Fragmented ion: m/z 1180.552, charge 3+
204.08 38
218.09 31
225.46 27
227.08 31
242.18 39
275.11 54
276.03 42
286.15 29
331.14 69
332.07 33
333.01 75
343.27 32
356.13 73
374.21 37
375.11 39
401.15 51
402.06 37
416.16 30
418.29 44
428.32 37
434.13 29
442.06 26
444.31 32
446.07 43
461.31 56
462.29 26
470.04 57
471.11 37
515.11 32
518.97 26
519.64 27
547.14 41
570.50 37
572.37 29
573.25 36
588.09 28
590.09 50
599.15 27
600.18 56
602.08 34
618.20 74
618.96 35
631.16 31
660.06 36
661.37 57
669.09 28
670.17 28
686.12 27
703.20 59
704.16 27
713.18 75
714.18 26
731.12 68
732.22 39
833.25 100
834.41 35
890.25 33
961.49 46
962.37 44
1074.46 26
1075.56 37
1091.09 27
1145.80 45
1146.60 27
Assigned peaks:
204.08  y2
275.11  y3
286.15  b3
374.21  y4
401.15  b4
461.31  y5
618.20  b6
661.37  y7
731.12  b7
732.22  b7 M+1
833.25  y9
834.41  y9 M+1
961.49  y10
1074.46  y11
1145.80  y12
1146.60  y12 M+1
Ranking:
  LATDC(cam)GIPEENC(cam)FIM(ox)DNGEVLALKGDEASVAGK 90%
Formula: C148H239N39O55S3; Theoretical neutral mass: 3538.6266 Da; Bonds covered: 13 of 32; Protein match: Ribonuclease J1 (rnjA, Q45493); Position in protein: 402-434; Protein's organism: Bacillus subtilis; Order not shown by the fragments: L1-T3, C5-G6, P8-L21, G25-D26, E27-A28, G32-K33

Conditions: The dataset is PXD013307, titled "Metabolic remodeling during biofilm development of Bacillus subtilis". The sample derives from Bacillus subtilis subsp. subtilis NCIB 3610 = ATCC 6051 = DSM 10. Enzyme: trypsin. The fragmentation method was HCD. Fragments were measured at unit resolution, so match them within 0.5 m/z.